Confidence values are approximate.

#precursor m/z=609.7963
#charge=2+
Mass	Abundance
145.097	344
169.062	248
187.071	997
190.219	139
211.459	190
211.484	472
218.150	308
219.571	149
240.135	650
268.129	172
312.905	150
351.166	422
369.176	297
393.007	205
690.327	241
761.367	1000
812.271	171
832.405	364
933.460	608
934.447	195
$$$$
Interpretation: EGVTAADEEVAK
Conf.: 99%
Could also be: nothing close
Modifications: none | Chemical formula: C50H83N13O22 | Calculated monoisotopic mass: 1217.5776 Da | Share of listed intensity explained: 58% | Cleavages seen: 6 of 11 | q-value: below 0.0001 | Source protein: GTPase Der (der, P50743) | Location: 94-105 | Order not fixed by the main ion series: E1-G2, D7-V10, A11-K12
Ion assignments:
b2-H2O: 169.062
b2: 187.071
y2: 218.150
b3-H2O: 268.129
b4-H2O: 369.176
y6: 690.327
y7: 761.367
y8: 832.405
y9: 933.460

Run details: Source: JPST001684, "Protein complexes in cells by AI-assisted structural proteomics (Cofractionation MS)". Species sampled: Bacillus subtilis subsp. subtilis str. 168. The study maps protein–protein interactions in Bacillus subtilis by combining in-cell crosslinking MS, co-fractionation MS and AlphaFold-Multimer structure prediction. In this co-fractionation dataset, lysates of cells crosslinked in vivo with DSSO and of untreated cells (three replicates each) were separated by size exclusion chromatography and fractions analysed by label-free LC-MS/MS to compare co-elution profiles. Conditions of this sample: strain: 168. The peptides result from digestion with trypsin. Instrument for these spectra: Q Exactive.